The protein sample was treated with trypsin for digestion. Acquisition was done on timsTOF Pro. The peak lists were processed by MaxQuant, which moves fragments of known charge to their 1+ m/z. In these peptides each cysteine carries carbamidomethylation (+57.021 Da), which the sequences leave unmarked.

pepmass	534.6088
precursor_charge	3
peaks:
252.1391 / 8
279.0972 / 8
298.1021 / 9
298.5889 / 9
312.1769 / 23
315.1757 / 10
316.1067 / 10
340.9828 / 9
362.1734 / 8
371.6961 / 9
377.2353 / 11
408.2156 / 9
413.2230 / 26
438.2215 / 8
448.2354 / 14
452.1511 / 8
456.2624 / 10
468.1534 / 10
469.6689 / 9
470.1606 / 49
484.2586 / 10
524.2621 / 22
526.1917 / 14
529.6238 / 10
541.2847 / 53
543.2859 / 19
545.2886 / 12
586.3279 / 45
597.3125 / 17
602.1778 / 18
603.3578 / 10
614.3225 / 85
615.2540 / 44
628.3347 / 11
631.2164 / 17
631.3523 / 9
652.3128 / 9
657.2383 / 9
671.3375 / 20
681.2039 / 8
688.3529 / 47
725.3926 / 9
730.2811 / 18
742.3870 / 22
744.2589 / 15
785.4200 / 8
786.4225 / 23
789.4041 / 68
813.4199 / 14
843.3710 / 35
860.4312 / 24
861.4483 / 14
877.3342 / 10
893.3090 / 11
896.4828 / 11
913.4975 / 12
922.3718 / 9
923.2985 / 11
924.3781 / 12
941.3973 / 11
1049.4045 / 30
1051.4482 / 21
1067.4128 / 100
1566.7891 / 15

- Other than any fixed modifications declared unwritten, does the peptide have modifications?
  No, there is none to report.

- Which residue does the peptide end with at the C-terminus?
  Arginine, R.

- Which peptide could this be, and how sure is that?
  GRLESAQATFQTHR
Confidence: 99%

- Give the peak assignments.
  {"312.1769": "y2", "371.6961": "b7^2", "413.2230": "y3", "456.2624": "b4", "524.2621": "y4-NH3", "541.2847": "y4", "543.2859": "b5", "586.3279": "a6", "614.3225": "b6", "671.3375": "y5-NH3", "688.3529": "y5", "742.3870": "b7", "789.4041": "y6", "813.4199": "b8", "860.4312": "y7"}

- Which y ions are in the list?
  y2, y3, y4, y5, y6 and y7.

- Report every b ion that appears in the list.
  b4, b5, b6, b7 and b8.

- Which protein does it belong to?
  Arfaptin-2 (Arfip2, Q8K221), residues 256 to 269.

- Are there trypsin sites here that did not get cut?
  The chain stayed uncut after R2, which makes 1.